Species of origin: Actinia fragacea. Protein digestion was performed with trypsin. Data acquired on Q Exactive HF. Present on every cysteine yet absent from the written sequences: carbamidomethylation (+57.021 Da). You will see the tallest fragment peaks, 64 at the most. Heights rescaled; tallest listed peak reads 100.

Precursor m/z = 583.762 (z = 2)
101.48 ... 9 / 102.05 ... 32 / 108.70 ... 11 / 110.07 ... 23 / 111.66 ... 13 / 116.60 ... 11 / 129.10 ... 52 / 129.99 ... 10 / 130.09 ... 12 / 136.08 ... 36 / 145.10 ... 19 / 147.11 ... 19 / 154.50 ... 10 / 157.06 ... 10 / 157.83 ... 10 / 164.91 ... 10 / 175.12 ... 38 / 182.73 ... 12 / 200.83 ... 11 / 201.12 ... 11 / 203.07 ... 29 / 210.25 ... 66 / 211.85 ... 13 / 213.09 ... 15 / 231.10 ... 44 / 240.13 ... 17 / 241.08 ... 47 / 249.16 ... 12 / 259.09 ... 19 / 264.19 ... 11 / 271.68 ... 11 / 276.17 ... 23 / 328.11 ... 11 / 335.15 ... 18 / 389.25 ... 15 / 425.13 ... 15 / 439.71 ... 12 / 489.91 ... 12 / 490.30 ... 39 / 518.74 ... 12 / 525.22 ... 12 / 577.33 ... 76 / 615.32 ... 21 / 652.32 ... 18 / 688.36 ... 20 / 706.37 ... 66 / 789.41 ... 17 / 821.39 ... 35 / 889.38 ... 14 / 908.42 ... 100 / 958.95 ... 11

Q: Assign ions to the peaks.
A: 102.05: a1, 175.12: y1, 203.07: int SD, 231.10: a2, 241.08: b2-H2O, 259.09: b2, 276.17: y2, 328.11: b3-H2O, 389.25: y3, 490.30: y4, 577.33: y5, 688.36: y6-H2O, 706.37: y6, 821.39: y7, 908.42: y8

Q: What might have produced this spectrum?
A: EESDESTLTR
Confidence: high, 99%

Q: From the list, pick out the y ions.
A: y1, y2, y3, y4, y5, y6, y7 and y8.